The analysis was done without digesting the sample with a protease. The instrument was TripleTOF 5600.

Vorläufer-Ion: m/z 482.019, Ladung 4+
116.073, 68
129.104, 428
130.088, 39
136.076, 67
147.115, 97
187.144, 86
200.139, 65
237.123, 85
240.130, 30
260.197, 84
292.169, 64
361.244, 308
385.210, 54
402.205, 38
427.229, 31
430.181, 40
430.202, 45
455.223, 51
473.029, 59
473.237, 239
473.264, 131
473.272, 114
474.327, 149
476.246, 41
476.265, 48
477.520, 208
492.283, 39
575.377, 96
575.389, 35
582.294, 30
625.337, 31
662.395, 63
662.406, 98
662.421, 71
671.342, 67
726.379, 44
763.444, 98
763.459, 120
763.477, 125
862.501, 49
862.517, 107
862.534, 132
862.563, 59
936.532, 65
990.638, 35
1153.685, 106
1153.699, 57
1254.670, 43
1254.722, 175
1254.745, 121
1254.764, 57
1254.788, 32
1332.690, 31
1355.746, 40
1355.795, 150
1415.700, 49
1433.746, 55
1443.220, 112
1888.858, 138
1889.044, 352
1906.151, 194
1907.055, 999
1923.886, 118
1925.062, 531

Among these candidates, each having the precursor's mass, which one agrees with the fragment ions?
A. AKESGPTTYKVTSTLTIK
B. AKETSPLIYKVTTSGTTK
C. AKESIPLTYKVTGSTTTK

Answer: A

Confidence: very high
Matched peaks: 129.104 (y1-H2O), 130.088 (y1-NH3), 136.076 (Imm-Y), 147.115 (y1), 200.139 (b2), 237.123 (b5^2), 260.197 (y2), 361.244 (y3), 402.205 (internal KESG), 455.223 (b5-H2O), 473.237 (b5), 474.327 (y4), 477.520 (p-H2O^4), 492.283 (internal TYKV), 575.377 (y5), 662.406 (y6), 671.342 (b7), 726.379 (b14^2), 763.459 (y7), 862.517 (y8), 990.638 (y9), 1153.685 (y10), 1254.722 (y11), 1332.690 (b13-H2O), 1355.795 (y12), 1433.746 (b14-H2O), 1925.062 (p)